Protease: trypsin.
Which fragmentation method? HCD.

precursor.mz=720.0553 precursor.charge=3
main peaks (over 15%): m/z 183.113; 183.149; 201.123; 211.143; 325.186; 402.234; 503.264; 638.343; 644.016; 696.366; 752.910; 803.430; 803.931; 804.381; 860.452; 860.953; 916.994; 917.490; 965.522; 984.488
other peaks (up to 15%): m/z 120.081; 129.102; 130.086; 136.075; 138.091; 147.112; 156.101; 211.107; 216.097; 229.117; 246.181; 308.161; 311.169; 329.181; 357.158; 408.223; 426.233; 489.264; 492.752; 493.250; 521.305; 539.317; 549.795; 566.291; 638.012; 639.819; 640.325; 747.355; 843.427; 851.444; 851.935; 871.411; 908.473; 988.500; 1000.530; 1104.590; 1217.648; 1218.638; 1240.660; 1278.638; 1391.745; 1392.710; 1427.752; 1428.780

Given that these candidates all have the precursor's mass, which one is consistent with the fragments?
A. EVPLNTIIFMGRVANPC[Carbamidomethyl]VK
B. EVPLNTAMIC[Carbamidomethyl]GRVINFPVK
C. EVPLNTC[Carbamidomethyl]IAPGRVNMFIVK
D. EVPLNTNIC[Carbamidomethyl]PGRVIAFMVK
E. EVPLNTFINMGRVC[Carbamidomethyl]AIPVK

(A)
The counts of b and y ions that match are 14 for A, 9 for B, 8 for C, 8 for D and 10 for E.

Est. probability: 99%
Matched peaks: 120.081 imm(F) | 129.102 y1-H2O | 130.086 y1-NH3 | 147.112 y1 | 183.149 internal PL-CO | 201.123 a2 | 211.107 b2-H2O | 211.143 internal PL | 216.097 internal NT | 229.117 b2 | 246.181 y2 | 308.161 b3-H2O | 311.169 internal LNT-H2O | 325.186 internal PLN | 329.181 internal LNT | 357.158 internal PC[Carbamidomethyl]V | 426.233 internal PLNT | 503.264 y4 | 539.317 internal PLNTI | 566.291 y10²⁺ | 639.819 y11²⁺ | 640.325 y11²⁺ M+1 | 644.016 y17³⁺ | 696.366 y12²⁺ | 752.910 y13²⁺ | 803.430 y14²⁺ | 803.931 y14²⁺ M+1 | 851.444 y15-H2O²⁺ | 851.935 y15-NH3²⁺ | 860.452 y15²⁺ | 860.953 y15²⁺ M+1 | 908.473 y16-NH3²⁺ | 916.994 y16²⁺ | 917.490 y16²⁺ M+1 | 965.522 y17²⁺ | 1000.530 y9 | 1278.638 y11
Likely also present: MRYVASYLLAALGGNSSPSAK/3 at m/z 719.38, with 402.234 y4 | 489.264 y5 | 804.381 y9 | 871.411 b7 | 984.488 b8 | 988.500 y11